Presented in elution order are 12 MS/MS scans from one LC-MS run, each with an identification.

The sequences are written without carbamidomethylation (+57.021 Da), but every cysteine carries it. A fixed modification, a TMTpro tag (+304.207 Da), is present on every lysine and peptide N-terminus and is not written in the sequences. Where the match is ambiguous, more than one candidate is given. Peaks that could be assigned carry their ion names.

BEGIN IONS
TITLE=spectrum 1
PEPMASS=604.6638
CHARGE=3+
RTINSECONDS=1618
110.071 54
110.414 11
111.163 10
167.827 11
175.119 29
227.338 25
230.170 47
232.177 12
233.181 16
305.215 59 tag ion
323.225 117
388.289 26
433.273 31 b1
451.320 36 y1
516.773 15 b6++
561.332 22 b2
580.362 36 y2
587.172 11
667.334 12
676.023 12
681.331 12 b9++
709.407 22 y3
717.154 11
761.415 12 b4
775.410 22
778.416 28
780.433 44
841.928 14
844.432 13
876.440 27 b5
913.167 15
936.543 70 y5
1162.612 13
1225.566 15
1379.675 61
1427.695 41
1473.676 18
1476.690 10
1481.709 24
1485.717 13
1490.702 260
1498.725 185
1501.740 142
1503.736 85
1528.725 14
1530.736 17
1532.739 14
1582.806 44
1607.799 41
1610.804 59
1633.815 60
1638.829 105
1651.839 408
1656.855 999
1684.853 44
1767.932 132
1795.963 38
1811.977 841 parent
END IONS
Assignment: QQEADRAEEK
Conf.: 90%

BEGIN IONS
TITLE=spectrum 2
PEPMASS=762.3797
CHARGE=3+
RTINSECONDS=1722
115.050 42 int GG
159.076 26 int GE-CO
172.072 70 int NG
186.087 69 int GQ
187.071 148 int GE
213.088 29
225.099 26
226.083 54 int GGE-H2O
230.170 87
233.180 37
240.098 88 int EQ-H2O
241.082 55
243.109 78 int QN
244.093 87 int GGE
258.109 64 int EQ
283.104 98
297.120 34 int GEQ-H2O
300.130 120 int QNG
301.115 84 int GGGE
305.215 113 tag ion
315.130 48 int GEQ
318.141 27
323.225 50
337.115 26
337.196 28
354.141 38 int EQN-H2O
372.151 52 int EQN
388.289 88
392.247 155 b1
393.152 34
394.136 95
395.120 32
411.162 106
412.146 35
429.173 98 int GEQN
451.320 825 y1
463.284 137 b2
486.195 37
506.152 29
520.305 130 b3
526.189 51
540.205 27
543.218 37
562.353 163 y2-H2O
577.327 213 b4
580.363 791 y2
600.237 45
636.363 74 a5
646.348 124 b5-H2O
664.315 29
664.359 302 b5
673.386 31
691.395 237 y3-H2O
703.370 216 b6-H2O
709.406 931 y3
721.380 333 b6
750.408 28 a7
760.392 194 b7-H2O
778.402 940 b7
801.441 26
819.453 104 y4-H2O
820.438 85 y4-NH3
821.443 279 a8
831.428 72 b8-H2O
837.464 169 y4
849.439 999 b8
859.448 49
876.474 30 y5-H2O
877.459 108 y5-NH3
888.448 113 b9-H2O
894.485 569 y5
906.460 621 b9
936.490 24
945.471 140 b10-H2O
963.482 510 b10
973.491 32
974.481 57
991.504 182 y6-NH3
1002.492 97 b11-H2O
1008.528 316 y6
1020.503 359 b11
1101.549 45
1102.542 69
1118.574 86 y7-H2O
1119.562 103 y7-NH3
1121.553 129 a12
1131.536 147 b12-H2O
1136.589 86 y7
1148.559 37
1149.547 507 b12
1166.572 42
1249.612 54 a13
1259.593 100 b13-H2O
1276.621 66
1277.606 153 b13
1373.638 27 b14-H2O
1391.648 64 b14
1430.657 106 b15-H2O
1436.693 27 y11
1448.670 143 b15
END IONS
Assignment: SAGGSGGAGGGEQNGQEEK
Conf.: 99%

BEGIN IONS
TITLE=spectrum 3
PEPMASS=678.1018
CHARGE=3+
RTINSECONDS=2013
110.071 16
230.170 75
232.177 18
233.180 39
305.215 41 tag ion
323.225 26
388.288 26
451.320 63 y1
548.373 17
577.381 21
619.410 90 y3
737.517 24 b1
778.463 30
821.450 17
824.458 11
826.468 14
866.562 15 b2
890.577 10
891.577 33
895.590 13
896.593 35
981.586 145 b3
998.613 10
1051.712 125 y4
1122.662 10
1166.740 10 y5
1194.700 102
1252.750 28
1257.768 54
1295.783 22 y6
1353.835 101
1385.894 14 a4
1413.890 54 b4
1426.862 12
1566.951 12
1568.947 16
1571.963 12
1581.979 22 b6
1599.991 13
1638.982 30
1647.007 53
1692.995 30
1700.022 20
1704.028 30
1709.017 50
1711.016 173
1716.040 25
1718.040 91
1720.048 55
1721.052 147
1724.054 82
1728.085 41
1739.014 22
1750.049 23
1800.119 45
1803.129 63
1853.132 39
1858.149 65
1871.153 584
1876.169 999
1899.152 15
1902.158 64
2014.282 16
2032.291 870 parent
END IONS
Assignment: KEDKPAK
Conf.: 90%

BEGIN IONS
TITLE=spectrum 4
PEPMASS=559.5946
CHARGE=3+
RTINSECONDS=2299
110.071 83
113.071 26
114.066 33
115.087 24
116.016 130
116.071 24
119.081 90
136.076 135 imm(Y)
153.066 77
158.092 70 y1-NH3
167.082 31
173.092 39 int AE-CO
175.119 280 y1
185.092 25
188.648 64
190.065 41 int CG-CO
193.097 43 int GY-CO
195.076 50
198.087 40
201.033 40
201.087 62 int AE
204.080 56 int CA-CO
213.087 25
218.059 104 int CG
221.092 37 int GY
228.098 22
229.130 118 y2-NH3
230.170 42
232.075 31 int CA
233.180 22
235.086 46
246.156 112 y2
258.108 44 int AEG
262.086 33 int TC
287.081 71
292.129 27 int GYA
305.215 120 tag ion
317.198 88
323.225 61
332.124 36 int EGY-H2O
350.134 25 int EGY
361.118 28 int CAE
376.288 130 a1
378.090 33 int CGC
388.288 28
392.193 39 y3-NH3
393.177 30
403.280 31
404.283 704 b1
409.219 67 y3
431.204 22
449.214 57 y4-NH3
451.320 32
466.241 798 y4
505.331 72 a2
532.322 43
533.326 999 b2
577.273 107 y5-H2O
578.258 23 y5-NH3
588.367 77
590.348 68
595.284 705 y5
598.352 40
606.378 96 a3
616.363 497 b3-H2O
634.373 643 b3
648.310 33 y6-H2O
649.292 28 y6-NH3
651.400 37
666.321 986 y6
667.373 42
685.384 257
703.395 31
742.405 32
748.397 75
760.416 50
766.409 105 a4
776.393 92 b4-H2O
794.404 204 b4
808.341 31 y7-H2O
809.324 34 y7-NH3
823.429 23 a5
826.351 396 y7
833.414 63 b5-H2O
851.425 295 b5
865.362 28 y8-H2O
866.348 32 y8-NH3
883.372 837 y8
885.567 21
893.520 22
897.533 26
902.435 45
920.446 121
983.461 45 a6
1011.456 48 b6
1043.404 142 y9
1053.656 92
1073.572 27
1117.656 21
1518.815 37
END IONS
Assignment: VETCGCAEGYAR
Conf.: 99%

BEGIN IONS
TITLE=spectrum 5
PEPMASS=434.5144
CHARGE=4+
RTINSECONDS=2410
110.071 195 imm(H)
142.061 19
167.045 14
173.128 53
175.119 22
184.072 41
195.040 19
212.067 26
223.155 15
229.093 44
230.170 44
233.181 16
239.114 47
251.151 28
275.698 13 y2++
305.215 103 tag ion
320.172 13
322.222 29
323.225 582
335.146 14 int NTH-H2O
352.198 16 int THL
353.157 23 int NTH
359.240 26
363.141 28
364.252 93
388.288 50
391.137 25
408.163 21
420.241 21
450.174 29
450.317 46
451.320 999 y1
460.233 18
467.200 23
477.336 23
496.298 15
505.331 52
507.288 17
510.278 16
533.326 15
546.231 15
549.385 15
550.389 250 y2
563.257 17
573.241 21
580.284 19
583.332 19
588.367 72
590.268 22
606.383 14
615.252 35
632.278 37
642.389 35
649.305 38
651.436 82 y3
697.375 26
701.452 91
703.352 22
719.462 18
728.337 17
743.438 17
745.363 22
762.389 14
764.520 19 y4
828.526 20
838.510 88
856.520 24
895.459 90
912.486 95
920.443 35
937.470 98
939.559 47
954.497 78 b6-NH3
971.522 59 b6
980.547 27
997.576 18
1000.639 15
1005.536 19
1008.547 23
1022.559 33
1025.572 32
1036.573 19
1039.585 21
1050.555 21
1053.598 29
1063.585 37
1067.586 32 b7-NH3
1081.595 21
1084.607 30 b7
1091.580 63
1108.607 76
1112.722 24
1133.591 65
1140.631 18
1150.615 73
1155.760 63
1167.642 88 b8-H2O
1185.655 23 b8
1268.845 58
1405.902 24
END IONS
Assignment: NNTHLSITVK
Conf.: 90%

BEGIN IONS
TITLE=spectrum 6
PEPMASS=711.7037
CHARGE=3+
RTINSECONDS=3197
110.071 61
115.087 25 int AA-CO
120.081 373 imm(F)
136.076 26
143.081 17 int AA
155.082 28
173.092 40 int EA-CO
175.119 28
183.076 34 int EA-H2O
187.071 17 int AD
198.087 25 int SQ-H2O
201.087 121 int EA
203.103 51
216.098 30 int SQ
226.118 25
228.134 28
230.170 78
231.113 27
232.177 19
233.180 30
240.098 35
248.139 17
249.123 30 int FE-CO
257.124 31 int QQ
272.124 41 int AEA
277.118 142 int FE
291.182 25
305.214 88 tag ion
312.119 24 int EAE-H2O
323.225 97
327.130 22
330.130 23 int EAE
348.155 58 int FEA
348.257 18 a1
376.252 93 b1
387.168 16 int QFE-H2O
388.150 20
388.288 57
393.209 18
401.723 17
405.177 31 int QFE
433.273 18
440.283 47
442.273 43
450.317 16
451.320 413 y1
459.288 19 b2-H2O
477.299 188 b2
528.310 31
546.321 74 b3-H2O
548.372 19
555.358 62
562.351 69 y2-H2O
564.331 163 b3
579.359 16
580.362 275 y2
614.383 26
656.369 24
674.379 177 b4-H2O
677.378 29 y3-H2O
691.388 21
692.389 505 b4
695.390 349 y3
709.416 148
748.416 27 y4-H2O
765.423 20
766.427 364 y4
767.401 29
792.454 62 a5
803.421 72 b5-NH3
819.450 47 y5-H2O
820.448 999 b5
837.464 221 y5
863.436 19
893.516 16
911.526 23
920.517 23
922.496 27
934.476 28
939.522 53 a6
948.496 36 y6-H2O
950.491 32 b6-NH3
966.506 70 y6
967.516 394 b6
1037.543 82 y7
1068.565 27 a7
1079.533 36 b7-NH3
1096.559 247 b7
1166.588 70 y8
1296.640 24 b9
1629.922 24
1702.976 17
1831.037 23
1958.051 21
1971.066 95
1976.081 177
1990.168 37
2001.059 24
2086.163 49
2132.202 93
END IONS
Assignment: ATSQQFEAEAADEK
Conf.: 99%

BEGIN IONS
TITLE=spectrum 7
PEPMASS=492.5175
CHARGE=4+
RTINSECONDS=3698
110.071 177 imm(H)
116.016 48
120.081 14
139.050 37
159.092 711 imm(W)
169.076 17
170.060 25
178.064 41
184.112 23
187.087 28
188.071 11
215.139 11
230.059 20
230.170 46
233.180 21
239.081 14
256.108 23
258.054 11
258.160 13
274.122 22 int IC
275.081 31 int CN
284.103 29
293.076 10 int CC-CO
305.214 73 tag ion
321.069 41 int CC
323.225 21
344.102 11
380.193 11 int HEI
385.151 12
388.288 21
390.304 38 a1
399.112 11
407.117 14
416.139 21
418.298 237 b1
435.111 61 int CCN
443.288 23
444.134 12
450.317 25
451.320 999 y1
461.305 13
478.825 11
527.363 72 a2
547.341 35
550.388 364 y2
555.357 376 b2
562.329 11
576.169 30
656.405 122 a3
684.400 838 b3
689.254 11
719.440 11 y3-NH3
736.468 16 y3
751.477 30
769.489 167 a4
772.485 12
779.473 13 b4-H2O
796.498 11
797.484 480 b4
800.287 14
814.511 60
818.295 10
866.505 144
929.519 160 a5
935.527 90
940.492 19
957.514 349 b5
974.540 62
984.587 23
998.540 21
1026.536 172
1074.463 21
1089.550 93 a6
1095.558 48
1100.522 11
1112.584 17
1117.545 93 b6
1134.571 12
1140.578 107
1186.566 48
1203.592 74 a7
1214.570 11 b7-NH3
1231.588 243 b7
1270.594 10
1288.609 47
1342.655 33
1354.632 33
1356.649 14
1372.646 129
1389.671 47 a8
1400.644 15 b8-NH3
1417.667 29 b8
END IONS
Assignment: LHEICCNWVK
Conf.: 99%

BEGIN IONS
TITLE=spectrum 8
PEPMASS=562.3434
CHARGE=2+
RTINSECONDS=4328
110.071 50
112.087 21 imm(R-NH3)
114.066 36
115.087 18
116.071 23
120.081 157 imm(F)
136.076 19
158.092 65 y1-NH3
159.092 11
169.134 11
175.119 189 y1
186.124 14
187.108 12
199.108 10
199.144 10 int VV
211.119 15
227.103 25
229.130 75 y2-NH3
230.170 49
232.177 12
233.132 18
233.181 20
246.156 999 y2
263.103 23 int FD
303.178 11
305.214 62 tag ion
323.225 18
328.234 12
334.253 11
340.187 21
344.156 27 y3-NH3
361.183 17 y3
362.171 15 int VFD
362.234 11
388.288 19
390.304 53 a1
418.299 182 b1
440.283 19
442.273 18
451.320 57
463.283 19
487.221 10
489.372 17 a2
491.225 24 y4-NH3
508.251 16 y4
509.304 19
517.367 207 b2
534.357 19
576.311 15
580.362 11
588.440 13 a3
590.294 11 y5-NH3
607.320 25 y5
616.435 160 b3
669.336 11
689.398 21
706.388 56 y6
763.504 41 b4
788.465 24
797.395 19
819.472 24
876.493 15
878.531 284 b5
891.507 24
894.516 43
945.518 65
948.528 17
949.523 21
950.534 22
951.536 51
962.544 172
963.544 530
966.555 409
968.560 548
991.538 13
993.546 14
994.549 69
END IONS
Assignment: LVVFDAR
Conf.: 99%
Probable co-eluting peptide: GFCQVVISSNLR, charge 3, m/z 561.98; its peaks: b2 (509.304), y5 (576.311), b3 (669.336), y6 (689.398), y7 (788.465), b4 (797.395)

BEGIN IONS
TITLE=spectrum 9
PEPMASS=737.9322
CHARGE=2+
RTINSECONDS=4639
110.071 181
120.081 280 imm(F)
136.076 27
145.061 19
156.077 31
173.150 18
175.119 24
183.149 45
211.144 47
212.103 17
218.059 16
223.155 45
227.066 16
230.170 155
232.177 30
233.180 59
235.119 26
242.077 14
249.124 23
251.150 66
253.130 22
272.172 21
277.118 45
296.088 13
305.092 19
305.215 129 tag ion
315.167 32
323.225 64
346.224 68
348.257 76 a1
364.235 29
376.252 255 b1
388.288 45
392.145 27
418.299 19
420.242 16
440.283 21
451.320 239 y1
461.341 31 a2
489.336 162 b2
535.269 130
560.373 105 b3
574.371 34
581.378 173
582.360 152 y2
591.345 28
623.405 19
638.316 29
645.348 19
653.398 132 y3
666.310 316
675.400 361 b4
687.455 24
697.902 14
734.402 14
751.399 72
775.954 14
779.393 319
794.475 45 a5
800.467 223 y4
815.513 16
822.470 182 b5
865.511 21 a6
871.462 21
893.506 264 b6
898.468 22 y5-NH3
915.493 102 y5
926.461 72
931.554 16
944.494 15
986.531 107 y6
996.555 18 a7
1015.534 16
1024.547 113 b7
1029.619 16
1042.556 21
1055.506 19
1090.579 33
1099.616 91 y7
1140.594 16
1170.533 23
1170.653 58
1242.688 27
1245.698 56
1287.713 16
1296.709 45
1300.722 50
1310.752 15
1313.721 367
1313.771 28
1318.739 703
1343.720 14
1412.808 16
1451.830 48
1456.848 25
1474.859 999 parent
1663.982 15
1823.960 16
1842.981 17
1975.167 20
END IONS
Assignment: ALADFAMK
Conf.: 99%

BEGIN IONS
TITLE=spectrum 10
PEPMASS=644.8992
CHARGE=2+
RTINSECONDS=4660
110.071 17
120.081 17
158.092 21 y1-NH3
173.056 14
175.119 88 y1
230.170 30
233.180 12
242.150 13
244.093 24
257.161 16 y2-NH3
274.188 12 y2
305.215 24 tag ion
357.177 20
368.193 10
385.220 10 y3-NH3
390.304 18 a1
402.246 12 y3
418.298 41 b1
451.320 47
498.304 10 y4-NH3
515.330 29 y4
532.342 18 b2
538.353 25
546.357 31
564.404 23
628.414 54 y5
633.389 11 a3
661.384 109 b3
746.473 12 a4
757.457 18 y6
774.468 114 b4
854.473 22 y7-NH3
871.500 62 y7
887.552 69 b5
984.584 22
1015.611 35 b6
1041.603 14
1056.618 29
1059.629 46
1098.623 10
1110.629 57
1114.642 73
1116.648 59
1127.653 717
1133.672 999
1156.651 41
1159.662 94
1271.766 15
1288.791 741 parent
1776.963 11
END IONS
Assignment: LNEILQVR
Conf.: 99%

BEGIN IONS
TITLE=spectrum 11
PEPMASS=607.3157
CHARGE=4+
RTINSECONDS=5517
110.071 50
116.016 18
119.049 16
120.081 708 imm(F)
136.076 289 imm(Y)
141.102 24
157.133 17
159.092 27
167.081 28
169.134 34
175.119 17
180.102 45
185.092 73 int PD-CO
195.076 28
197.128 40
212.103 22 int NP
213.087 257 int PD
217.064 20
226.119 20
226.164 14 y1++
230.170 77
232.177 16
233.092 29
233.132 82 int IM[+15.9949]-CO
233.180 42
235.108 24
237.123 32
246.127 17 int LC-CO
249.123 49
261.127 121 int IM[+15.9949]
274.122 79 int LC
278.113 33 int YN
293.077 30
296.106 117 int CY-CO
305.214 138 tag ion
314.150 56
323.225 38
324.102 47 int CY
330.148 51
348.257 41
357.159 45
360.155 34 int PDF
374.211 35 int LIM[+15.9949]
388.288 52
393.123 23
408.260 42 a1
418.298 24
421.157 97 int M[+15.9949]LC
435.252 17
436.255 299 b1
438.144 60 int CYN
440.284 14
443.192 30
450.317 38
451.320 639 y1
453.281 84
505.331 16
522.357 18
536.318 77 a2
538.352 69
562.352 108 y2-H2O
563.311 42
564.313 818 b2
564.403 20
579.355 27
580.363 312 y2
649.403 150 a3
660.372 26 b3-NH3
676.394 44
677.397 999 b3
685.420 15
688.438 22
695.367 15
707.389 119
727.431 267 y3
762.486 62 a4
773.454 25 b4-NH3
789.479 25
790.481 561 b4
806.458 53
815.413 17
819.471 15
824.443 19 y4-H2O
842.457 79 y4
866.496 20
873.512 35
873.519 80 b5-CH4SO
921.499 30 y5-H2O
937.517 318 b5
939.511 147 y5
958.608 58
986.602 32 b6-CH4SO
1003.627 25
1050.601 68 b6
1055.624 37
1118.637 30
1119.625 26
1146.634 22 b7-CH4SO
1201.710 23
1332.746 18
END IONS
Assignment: MQLIM[+15.9949]LCYNPDFEK
Conf.: 99%

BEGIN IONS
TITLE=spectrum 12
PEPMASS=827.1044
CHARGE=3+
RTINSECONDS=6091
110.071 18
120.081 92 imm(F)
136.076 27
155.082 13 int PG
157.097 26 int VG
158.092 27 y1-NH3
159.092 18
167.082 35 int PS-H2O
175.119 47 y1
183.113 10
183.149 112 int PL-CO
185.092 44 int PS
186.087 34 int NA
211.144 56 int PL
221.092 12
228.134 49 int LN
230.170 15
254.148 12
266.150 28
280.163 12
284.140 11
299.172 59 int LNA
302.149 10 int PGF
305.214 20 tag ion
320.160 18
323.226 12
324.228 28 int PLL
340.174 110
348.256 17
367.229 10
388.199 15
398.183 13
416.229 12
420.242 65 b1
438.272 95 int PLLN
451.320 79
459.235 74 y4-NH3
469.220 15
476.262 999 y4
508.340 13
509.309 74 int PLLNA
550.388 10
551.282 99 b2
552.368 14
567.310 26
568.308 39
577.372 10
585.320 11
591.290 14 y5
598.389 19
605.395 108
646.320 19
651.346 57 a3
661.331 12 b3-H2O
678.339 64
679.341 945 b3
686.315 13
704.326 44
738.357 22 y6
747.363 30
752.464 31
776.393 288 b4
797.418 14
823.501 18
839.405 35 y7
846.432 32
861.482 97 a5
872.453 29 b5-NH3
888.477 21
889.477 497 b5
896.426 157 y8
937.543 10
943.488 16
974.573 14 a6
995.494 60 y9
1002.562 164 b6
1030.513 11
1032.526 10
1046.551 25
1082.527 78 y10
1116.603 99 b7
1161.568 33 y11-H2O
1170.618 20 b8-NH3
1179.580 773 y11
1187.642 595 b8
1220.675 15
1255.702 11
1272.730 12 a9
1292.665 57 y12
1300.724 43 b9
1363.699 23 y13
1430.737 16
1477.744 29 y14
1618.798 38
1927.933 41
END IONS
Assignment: DMQPLLNALPSVGTFDPGFR
Conf.: 99%

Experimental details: Sampled organism(s): Rattus norvegicus. Recorded for this sample: material: hippocampus; time: young adult (8 weeks old at start); tmt mix: ethanol gavage and water gavage rats; fraction: 12. Proteins were proteolysed with trypsin. Spectra were acquired on Q Exactive HF.